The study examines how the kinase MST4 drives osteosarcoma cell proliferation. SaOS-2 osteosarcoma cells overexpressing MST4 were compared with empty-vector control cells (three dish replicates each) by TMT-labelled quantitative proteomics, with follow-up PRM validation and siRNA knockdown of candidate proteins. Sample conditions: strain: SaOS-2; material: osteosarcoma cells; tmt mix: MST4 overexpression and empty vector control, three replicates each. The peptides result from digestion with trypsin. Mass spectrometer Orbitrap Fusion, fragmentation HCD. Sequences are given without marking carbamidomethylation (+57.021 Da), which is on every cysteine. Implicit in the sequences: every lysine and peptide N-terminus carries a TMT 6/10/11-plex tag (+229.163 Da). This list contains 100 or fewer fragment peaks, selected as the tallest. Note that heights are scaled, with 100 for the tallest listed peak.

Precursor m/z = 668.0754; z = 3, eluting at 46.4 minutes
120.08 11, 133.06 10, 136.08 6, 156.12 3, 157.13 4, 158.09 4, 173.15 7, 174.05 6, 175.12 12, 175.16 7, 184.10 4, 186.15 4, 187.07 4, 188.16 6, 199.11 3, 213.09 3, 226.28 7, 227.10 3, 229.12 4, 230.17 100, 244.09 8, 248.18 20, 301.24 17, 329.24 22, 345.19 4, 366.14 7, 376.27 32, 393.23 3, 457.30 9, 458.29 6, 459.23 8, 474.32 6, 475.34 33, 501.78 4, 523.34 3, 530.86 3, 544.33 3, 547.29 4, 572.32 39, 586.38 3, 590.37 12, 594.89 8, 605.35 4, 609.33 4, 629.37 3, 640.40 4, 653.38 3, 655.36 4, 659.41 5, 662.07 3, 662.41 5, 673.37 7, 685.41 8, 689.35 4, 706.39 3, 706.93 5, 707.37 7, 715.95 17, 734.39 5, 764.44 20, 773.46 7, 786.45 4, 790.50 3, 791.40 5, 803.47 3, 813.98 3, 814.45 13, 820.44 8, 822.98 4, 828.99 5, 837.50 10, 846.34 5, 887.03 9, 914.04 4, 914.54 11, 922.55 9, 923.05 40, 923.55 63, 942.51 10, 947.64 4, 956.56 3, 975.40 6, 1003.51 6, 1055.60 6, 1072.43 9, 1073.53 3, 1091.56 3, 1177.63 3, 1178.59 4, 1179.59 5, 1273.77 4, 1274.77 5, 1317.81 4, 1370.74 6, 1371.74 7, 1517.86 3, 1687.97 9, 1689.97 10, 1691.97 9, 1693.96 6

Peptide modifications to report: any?
No reportable modification.

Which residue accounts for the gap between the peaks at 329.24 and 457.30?
The peaks are 128.06 apart, matching glutamine (Q) with residue mass 128.06.

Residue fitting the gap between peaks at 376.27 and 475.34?
The two peaks differ by 99.07; this matches valine (V), residue mass 99.07.

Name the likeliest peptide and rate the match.
  VQDIEQLKDVK - 0.99

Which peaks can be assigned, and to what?
230.17: intact tag; 572.32: b3+; 475.34: y2+; 376.27: y1+; 329.24: b1+; 764.44: b9++; 715.95: y8++; 301.24: a1+; 814.45: b5+; 590.37: y3+; 942.51: b6+; 837.50: y10++; 457.30: b2+; 594.89: y6++; 685.41: b4+; 773.46: y9++; 1055.60: b7+; 474.32: y4++; 662.41: p-H2O+++ iso1; 659.41: y7++; 706.93: b8++; 828.99: y10-NH3++; 947.64: y4+; 786.45: a5+; 1317.81: y7+; 586.38: y6-NH3++; 813.98: b10++; 530.86: y5++; 544.33: a3+; 662.07: p-H2O+++

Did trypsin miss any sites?
1; cleavage was missed after K8.

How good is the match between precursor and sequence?
The deviation from the calculated m/z of 668.0766 is -1.7 ppm.